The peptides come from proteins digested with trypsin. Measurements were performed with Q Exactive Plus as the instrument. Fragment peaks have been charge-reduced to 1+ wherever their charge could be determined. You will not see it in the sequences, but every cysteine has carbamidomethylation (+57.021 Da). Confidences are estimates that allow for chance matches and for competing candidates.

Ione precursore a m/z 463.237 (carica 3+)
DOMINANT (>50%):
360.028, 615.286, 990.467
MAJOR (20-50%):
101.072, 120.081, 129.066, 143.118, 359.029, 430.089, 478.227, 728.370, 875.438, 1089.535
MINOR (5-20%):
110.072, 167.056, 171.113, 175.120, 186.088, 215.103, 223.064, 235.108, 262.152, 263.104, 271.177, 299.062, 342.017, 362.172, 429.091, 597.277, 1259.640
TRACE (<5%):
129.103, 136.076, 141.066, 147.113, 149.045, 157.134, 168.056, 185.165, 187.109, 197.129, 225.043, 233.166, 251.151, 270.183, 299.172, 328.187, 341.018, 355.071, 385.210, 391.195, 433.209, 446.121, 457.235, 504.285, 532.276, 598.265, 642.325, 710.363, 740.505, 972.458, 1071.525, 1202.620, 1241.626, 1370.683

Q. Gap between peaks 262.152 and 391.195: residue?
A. The observed gap, 129.043, agrees with the residue mass of glutamate (E), 129.043.

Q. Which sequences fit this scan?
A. GAGLVDFIHSESR
Chance of being right: 99%
Close rivals: none in contention

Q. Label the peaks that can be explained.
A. 101.072: a2, 110.072: immonium H, 120.081: immonium F, 129.066: b2, 143.118: internal-GL-CO, 171.113: internal-GL, 175.120: y1, 186.088: b3, 187.109: internal-VD-CO, 215.103: internal-VD, 235.108: internal-DF-CO, 251.151: internal-IH, 262.152: y2, 263.104: internal-DF, 270.183: internal-GLV, 271.177: a4, 299.172: b4, 328.187: internal-LVD, 362.172: internal-VDF, 385.210: internal-GLVD, 391.195: y3, 457.235: precursor-H2O(3+), 478.227: y4, 597.277: y5-H2O, 598.265: y5-NH3, 615.286: y5, 642.325: b7-H2O, 710.363: y6-H2O, 728.370: y6, 875.438: y7, 972.458: y8-H2O, 990.467: y8, 1071.525: y9-H2O, 1089.535: y9, 1202.620: y10, 1241.626: y11-H2O, 1259.640: y11

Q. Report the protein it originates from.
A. Formate dehydrogenase-N subunit alpha (fdnG, A0AA42R2M9), residues 95 to 107 (not unique: other genes encoding it, 5).

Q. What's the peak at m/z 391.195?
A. The ion y3 accounts for m/z 391.195: the last 3 residues (ESR), charge 1+.